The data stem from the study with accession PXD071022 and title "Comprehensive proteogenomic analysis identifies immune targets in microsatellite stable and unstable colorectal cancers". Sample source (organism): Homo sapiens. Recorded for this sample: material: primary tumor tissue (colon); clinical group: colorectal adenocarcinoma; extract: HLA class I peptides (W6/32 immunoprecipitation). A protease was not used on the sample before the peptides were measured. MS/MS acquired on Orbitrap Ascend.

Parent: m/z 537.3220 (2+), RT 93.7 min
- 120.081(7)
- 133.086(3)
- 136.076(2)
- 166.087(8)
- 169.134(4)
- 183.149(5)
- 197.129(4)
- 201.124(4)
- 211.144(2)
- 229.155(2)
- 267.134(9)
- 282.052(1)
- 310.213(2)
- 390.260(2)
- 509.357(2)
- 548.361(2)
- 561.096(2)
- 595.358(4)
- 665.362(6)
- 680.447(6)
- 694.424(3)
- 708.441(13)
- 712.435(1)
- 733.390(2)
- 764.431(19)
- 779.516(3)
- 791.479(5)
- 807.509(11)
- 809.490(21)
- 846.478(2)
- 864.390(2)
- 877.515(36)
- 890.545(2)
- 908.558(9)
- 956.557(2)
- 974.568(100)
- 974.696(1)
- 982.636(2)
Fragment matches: 166.087 = y_1 +F, 267.134 = y_2 +T, 665.362 = y_5 +REI, 764.431 = y_6 +V, 877.515 = y_7 +L, 974.568 = y_8 +P, 197.129 = b_2 +VP, 310.213 = b_3 +L, 694.424 = b_6 +VRE, 807.509 = b_7 +I, 908.558 = b_8 +T, 956.557 = y_8-18, 548.361 = b_5-17, 890.545 = b_8-18, 169.134 = a_2, 779.516 = a_7, 183.149 = int. PL-28, 211.144 = int. PL, 595.358 = int. PLVRE, 708.441 = int. PLVREI, 120.081 = imm. F
Likeliest peptide: VPLVREITF
Probability correct: 99%
Other contenders: none
Modified residues: none
Molecular formula: C51H84N12O13
Monoisotopic mass: 1072.6281 Da
Error: +1.3 ppm
Matched intensity: 80%
Bond coverage: 7 of 8
Species: Homo sapiens
Residues whose order the peaks leave open: R5-E6